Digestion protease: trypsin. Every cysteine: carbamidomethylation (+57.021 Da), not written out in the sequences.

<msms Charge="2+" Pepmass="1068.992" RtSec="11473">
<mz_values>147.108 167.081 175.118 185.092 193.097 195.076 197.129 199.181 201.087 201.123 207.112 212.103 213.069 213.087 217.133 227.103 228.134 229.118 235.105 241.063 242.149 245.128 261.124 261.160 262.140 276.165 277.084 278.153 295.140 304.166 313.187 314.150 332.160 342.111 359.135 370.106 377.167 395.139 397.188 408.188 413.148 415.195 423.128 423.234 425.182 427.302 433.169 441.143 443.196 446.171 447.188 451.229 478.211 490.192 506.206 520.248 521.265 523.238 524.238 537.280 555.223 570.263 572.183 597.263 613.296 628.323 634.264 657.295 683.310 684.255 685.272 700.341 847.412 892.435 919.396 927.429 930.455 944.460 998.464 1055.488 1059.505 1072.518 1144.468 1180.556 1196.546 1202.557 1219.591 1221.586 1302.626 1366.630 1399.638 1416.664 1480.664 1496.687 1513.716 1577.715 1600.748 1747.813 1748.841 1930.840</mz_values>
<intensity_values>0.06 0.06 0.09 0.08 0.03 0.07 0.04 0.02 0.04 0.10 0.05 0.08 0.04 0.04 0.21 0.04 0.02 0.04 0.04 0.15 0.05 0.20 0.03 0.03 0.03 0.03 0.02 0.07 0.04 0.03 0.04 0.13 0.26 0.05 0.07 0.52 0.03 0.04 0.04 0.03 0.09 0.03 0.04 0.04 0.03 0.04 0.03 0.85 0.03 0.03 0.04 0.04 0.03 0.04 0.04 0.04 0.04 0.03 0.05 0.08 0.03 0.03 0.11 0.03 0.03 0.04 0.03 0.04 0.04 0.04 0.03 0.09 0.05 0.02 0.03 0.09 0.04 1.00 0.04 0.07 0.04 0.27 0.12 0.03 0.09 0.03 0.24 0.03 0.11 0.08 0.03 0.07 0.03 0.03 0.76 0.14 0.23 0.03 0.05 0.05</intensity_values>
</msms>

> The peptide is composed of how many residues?
Residue count: 17.

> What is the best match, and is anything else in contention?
{"DIPFSPNM[Oxidation]FQPFYNFTR": 0.99}

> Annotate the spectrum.
944.460 → y7
1513.716 → y12-CH4SO
1072.518 → y8
332.160 → internal-PFS
1219.591 → y9
1600.748 → y13-CH4SO
1577.715 → y12
314.150 → internal-PFS-H2O
1302.626 → y10-CH4SO
201.123 → a2
175.118 → y1
700.341 → y5
927.429 → y7-NH3
1366.630 → y10
537.280 → y4
1416.664 → y11-CH4SO
359.135 → internal-PNM[Oxidation]
1055.488 → y8-NH3
847.412 → y6
423.234 → y3
520.248 → y4-NH3
683.310 → y5-NH3
229.118 → b2
506.206 → internal-PNM[Oxidation]F
634.264 → internal-PNM[Oxidation]FQ
446.171 → internal-SPNM[Oxidation]
1480.664 → y11
1202.557 → y9-NH3
1747.813 → y14-CH4SO
276.165 → y2
425.182 → internal-FYN
408.188 → internal-PFY

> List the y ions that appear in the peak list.
y1, y2, y3, y4, y5, y6, y7, y8, y9, y10, y11 and y12.